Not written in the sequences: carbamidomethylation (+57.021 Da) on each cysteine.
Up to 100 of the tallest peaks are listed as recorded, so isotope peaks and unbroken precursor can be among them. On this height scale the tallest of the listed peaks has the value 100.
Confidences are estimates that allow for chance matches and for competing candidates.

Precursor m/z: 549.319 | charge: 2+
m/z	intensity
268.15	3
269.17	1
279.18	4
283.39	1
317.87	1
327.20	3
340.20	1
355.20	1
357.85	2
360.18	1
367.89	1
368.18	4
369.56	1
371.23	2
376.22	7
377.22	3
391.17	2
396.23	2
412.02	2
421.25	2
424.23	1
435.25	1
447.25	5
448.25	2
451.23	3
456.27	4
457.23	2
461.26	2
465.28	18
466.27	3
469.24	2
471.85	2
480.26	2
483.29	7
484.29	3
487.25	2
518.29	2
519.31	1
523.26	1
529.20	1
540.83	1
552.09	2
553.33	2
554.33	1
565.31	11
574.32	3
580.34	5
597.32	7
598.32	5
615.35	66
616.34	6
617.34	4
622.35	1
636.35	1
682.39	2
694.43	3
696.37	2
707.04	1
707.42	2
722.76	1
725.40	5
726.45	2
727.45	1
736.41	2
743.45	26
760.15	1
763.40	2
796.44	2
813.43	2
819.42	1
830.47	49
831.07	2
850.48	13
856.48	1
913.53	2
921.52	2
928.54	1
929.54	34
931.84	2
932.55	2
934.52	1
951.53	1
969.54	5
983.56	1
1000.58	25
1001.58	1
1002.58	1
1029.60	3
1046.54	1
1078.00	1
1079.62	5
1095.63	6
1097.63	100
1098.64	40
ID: PAVSKPAAQTK (confident)
Modifications: none; Chemical formula: C48H84N14O15; Calculated monoisotopic mass: 1096.6241 Da; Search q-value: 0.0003; Species: Flavobacterium johnsoniae; Neutral mass: 1096.623 Da
Marked peaks: parent = 1097.63 | y6 = 615.35 | y8 = 830.47 | parent M+1 = 1098.64 | y9 = 929.54 | y7 = 743.45 | y10 = 1000.58 | y9²⁺ = 465.28 | b9 = 850.48 | b5 = 483.29 | y3 = 376.22 | y4 = 447.25 | b6 = 580.34 | y9-H2O²⁺ = 456.27 | b5 M+1 = 484.29 | y5 = 518.29 | int(PAAQT) = 469.24 | y8-NH3 = 813.43 | y4 M+1 = 448.25 | b4 = 355.20 | y10 M+1 = 1001.58 | b10-NH3 = 934.52 | b10 = 951.53 | y10 M+2 = 1002.58 | y10-NH3 = 983.56

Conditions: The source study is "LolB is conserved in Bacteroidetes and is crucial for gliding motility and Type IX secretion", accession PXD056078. The sample was taken from Flavobacterium johnsoniae. The peptides result from digestion with trypsin. Instrument of acquisition: timsTOF Pro.